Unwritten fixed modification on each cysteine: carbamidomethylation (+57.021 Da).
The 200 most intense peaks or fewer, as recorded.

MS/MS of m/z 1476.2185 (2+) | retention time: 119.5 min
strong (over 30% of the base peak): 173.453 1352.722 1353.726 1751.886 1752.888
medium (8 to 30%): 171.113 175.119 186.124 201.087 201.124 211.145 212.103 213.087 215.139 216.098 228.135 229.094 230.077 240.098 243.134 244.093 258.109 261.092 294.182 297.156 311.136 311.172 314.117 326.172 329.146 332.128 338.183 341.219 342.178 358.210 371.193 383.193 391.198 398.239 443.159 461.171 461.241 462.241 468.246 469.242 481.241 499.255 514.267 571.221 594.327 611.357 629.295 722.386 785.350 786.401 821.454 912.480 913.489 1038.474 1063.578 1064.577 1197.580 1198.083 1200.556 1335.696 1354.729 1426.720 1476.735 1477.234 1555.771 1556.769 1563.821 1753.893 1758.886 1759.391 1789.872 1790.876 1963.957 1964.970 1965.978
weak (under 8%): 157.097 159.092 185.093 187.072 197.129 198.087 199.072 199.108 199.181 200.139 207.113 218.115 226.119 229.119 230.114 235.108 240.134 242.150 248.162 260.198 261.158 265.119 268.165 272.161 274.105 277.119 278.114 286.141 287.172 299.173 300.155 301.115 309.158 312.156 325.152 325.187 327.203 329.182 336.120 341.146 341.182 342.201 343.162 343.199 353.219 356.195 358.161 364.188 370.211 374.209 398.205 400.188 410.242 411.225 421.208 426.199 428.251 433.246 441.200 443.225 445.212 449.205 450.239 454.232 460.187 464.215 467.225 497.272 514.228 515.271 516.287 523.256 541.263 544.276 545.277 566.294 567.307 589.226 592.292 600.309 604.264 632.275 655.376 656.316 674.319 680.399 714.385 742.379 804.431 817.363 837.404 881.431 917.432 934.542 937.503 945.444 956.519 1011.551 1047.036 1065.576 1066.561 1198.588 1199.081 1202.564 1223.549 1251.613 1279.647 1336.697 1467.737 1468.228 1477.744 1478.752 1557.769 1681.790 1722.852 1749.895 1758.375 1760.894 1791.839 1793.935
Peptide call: EMAEQLTGKPDPVEFTDEIVGVVEYR
Match confidence: confident, 99%
Mods: none; Chemical formula: C130H203N31O45S; Explained intensity: 27%; Cleavages seen: 17 of 25; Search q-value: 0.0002; Neutral mass: 2950.422 Da
Annotated peaks:
- 1751.886: y15
- 1752.888: y15 M+1
- 1964.970: y17 M+1
- 1063.578: y9
- 175.119: y1
- 338.183: y2
- 1753.893: y15 M+2
- 1963.957: y17
- 329.146: int. AEQ
- 722.386: y6
- 1426.720: y12
- 332.128: b3
- 571.221: b5-H2O
- 1965.978: y17 M+2
- 785.350: b7-H2O
- 821.454: y7
- 326.172: int. PVE
- 1555.771: y13
- 1064.577: y9 M+1
- 1200.556: b11
- 461.171: b4
- 314.117: b3-H2O
- 311.136: int. AEQ-H2O
- 261.092: b2
- 1556.769: y13 M+1
- 443.159: b4-H2O
- 371.193: int. EQL
- 934.542: y8
- 398.205: int. GKPD
- 325.187: int. QLT-H2O
- 342.201: int. EIV
- 467.225: y3
- 566.294: y4
- 287.172: int. TGK
- 1065.576: y9 M+2
- 358.161: int. DEI
- 1279.647: y11
- 441.200: int. DPVE
- 1557.769: y13 M+2
- 272.161: int. LTG
- 343.199: int. QLT
- 804.431: y7-NH3
- 460.187: int. MAEQ
- 341.182: int. KPD
- 312.156: int. DPV
- 589.226: b5

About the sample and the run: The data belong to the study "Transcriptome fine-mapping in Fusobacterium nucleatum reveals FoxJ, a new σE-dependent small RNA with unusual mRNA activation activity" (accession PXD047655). Source species: Fusobacterium nucleatum subsp. nucleatum ATCC 23726. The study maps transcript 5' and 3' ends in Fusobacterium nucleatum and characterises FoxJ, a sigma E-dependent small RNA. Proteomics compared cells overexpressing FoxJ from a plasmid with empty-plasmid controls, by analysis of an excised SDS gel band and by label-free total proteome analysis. Experimental condition: strain: ATCC 23726; material: cells; genome: NZ_CP028109.1. enzyme=trypsin. Note that the data were acquired on Orbitrap Fusion with HCD fragmentation.